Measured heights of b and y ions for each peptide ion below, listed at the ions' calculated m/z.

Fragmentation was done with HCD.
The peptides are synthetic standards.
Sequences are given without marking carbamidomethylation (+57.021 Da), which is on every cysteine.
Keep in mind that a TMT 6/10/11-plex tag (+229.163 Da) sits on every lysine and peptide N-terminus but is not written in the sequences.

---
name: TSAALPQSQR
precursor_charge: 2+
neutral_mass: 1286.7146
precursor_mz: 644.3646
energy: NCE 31
mz_array: [175.119, 303.178, 331.218, 390.210, 418.250, 489.287, 560.324, 615.321, 673.408, 728.405, 770.461, 799.442, 870.479, 898.520, 957.511, 985.552, 1113.610]
intensity_array: [21, 2, 17, 3, 10, 12, 42, 36, 100, 10, 1, 16, 14, 13, 36, 6, 9]
ion: ["y1", "y2", "b1", "y3", "b2", "b3", "b4", "y5", "b5", "y6", "b6", "y7", "y8", "b7", "y9", "b8", "b9"]

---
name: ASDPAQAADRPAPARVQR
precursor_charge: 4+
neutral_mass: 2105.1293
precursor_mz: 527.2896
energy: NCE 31
mz_array: [175.119, 301.207, 350.881, 388.239, 402.246, 436.581, 447.767, 479.267, 503.266, 525.818, 535.297, 568.971, 600.319, 602.650, 606.812, 618.850, 644.680, 654.368, 671.356, 718.397, 753.916, 799.415, 802.442, 903.472, 1056.516]
intensity_array: [5, 1, 25, 1, 2, 1, 10, 1, 61, 6, 100, 3, 4, 3, 2, 2, 7, 4, 11, 5, 1, 2, 3, 1, 7]
ion: ["y1", "b1", "y9^3", "b2", "y3", "y12^3", "y8^2", "y13^3", "b3", "y9^2", "y15^3", "b15^3", "b4", "y17^3", "b10^2", "y11^2", "b17^3", "y12^2", "b5", "y13^2", "y14^2", "b6", "y15^2", "y17^2", "b9"]

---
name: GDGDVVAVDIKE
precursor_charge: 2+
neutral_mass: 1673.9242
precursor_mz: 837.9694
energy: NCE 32
mz_array: [287.192, 402.219, 459.240, 505.318, 574.267, 618.402, 673.335, 733.429, 764.443, 772.404, 832.498, 843.441, 903.535, 942.509, 1002.603, 1057.536, 1101.672, 1170.620, 1216.699, 1273.720, 1388.747]
intensity_array: [5, 32, 4, 30, 94, 92, 36, 32, 61, 47, 23, 46, 43, 31, 27, 100, 47, 16, 4, 25, 5]
ion: ["b1", "b2", "b3", "y2", "b4", "y3", "b5", "y4", "b11^2", "b6", "y5", "b7", "y6", "b8", "y7", "b9", "y8", "b10", "y9", "y10", "y11"]

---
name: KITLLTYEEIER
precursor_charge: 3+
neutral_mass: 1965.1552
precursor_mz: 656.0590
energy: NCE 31
mz_array: [175.119, 294.218, 304.162, 350.760, 401.284, 417.246, 419.701, 457.826, 514.368, 546.288, 564.891, 587.428, 646.423, 675.331, 700.512, 710.944, 775.466, 801.560, 832.008, 838.394, 896.529, 914.644, 939.442, 1027.728, 1052.526, 1128.776, 1165.610, 1266.658, 1379.742, 1549.924]
intensity_array: [49, 19, 3, 25, 58, 22, 1, 66, 71, 22, 50, 5, 22, 18, 3, 58, 100, 4, 18, 29, 28, 6, 52, 7, 36, 4, 21, 20, 9, 2]
ion: ["y1", "b1^2", "y2", "b2^2", "b3^2", "y3", "y6^2", "b4^2", "b5^2", "y4", "b6^2", "b1", "b7^2", "y5", "b2", "b8^2", "b9^2", "b3", "b10^2", "y6", "b11^2", "b4", "y7", "b5", "y8", "b6", "y9", "y10", "y11", "b9"]

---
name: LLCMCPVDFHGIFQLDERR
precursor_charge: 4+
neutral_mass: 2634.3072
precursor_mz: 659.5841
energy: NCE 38
mz_array: [166.114, 175.119, 230.635, 331.220, 343.254, 408.720, 424.227, 456.338, 460.263, 473.249, 511.592, 567.307, 575.290, 576.965, 616.369, 635.836, 709.370, 747.409, 766.884, 816.432, 864.944, 907.440, 944.960, 1218.588]
intensity_array: [5, 30, 14, 10, 20, 7, 6, 49, 16, 5, 4, 23, 4, 4, 100, 18, 57, 46, 48, 23, 63, 20, 5, 4]
ion: ["y2^2", "y1", "y3^2", "y2", "b1", "y6^2", "y10^3", "b2", "y3", "y11^3", "y12^3", "y9^2", "y4", "y14^3", "b3", "y10^2", "y11^2", "b4", "y12^2", "y6", "y14^2", "b5", "y15^2", "b8"]

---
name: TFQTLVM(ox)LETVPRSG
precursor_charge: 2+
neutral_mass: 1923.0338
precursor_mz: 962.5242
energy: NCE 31
mz_array: [331.218, 416.225, 478.286, 515.294, 606.345, 616.341, 707.393, 820.477, 858.468, 919.545]
intensity_array: [75, 75, 25, 25, 75, 75, 50, 75, 25, 100]
ion: ["b1", "y4", "b2", "y5", "b3", "y6", "b4", "b5", "y8", "b6"]

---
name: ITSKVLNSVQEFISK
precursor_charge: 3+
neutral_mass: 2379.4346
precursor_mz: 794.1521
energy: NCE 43
mz_array: [343.254, 376.276, 444.302, 444.800, 463.308, 494.334, 531.334, 550.876, 576.392, 607.897, 651.413, 700.948, 723.460, 764.977, 829.498, 852.503, 888.592, 903.032, 969.077, 980.561, 987.660, 1019.601, 1079.630, 1100.744, 1166.662, 1214.787, 1280.705, 1301.819, 1393.789]
intensity_array: [34, 42, 16, 44, 100, 37, 8, 33, 44, 72, 66, 25, 41, 36, 29, 20, 10, 5, 2, 16, 7, 3, 6, 4, 4, 5, 4, 3, 3]
ion: ["b1", "y1", "b2", "b4^2", "y2", "b5^2", "b3", "b6^2", "y3", "b7^2", "b8^2", "b9^2", "y4", "b10^2", "b11^2", "y5", "b4", "b12^2", "y13^2", "y6", "b5", "y14^2", "y7", "b6", "y8", "b7", "y9", "b8", "y10"]